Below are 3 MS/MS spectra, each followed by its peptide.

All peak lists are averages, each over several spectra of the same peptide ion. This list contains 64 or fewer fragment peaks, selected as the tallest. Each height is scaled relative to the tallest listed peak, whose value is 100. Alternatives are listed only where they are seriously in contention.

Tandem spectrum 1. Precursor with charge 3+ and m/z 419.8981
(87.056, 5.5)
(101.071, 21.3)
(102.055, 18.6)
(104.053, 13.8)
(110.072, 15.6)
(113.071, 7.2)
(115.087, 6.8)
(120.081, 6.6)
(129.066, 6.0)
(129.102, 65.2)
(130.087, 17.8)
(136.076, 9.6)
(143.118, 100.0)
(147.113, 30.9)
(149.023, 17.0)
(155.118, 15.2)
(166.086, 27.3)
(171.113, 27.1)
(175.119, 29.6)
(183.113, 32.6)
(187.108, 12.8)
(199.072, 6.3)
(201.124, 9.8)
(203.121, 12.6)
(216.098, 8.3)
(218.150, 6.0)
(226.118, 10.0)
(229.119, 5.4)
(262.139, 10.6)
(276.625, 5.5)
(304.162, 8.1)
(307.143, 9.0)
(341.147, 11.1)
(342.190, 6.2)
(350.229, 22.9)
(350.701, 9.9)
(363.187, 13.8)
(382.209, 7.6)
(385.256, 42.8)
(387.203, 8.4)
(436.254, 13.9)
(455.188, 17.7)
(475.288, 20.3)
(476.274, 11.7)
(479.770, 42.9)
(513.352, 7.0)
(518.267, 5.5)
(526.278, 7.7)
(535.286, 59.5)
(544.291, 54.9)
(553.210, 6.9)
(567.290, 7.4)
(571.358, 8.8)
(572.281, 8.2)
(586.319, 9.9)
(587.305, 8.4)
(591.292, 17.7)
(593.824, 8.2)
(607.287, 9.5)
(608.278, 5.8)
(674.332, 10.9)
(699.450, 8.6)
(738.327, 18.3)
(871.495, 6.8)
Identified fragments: 175.119 (y1 +R), 385.256 (y3 +PL), 571.358 (y4 +K(+58.01)), 699.450 (y5 +K), 350.229 (y5(2+)), 871.495 (y7 +GD), 436.254 (y7(2+)), 479.770 (y8(2+) +S), 544.291 (y9(2+) +E), 593.824 (y10(2+) +V), 171.113 (b2 +AV), 535.286 (y9-18(2+)), 143.118 (a2), 201.124 (internal VE-28), 229.119 (internal VE), 102.055 (immonium E)
Proposed sequence: AVESGDKK(+58.01)PLR, 99%
Bond coverage: 8 of 10
Source protein: Small ribosomal subunit protein uS19 (rpsS, P0A7U3)

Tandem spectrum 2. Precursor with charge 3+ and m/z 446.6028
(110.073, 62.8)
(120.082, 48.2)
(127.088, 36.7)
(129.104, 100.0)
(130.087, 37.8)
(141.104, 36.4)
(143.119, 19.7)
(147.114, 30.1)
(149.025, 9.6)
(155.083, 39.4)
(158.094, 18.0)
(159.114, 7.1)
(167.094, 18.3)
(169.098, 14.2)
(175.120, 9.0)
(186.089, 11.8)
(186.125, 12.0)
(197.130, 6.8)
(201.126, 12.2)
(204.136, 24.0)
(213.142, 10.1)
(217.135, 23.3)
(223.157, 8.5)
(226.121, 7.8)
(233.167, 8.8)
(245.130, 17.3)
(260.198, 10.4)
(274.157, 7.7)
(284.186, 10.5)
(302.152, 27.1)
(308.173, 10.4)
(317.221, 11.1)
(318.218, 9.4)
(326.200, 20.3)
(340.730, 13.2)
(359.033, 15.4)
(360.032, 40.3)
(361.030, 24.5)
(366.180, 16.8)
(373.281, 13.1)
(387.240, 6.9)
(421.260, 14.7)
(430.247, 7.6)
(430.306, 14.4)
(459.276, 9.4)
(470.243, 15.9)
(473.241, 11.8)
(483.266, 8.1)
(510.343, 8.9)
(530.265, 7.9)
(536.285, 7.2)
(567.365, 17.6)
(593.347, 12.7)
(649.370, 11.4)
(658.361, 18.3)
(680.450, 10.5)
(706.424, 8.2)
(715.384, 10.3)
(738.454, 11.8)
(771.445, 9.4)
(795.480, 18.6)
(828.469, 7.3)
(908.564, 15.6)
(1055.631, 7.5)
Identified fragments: 147.114 (y1 +K), 260.198 (y2 +L), 373.281 (y3 +L), 567.365 (y4 +H(+57.02)), 284.186 (y4(2+)), 680.450 (y5 +L), 340.730 (y5(2+)), 795.480 (y6 +D), 908.564 (y7 +I), 1055.631 (y8 +F), 186.125 (b2 +KG), 430.247 (b4 +PF), 658.361 (b6 +ID), 771.445 (b7 +L), 483.266 (b8(2+) +H(+57.02)), 129.104 (y1-18), 130.087 (y1-17), 169.098 (b2-17), 302.152 (internal GPF), 421.260 (internal LH(+57.02)L), 473.241 (internal PFID), 536.285 (internal IDLH(+57.02)), 110.073 (immonium H), 120.082 (immonium F)
Proposed sequence: KGPFIDLH(+57.02)LLK, 99%
Bond coverage: 9 of 10
Source protein: Small ribosomal subunit protein uS19 (rpsS, P0A7U3)

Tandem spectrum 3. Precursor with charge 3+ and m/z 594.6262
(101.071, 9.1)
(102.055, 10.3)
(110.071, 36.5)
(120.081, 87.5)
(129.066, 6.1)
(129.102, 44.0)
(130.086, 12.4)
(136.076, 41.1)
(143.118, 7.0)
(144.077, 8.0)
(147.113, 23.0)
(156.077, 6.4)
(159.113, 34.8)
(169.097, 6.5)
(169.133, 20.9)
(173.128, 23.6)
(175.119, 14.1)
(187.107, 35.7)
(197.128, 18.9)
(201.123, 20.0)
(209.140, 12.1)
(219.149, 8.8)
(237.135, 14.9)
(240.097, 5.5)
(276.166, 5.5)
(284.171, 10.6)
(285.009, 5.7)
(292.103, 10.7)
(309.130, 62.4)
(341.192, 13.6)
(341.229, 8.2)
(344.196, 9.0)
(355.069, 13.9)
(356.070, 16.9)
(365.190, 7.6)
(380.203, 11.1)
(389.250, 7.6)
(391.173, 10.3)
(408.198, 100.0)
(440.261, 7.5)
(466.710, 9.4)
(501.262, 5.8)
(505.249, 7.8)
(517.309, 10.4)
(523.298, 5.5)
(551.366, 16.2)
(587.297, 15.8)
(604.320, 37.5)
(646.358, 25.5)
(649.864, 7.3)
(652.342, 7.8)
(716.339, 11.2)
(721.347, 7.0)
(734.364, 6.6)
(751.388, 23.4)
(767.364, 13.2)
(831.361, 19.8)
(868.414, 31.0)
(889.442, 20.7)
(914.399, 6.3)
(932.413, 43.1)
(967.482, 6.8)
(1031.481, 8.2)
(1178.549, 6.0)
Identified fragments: 147.113 (y1 +K), 284.171 (y2 +H), 341.192 (y3 +G), 440.261 (y4 +V), 587.297 (y5 +M(+15.99)), 716.339 (y6 +E), 831.361 (y7 +D), 932.413 (y8 +T), 466.710 (y8(2+)), 1031.481 (y9 +V), 1178.549 (y10 +F), 309.130 (b2 +(+43.01)-QH), 408.198 (b3 +V), 505.249 (b4 +P), 604.320 (b5 +V), 751.388 (b6 +F), 721.347 (b12(2+)), 129.102 (y1-18), 130.086 (y1-17), 523.298 (y5-64), 652.342 (y6-64), 767.364 (y7-64), 868.414 (y8-64), 914.399 (y8-18), 967.482 (y9-64), 292.103 (b2-17), 391.173 (b3-17), 734.364 (b6-17), 144.077 (a1), 380.203 (a3), 169.133 (internal VP-28), 173.128 (internal VT-28), 197.128 (internal VP), 201.123 (internal VT), 209.140 (internal HV-28), 237.135 (internal HV), 344.196 (internal PVF), 101.071 (immonium Q), 102.055 (immonium E), 110.071 (immonium H), 120.081 (immonium F)
Proposed sequence: (+43.01)-QHVPVFVTDEM(+15.99)VGHK, 99%
Bond coverage: 13 of 14
Source protein: Small ribosomal subunit protein uS19 (rpsS, P0A7U3)

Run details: Sample source (organism): Escherichia coli. Fragmentation was carried out by HCD.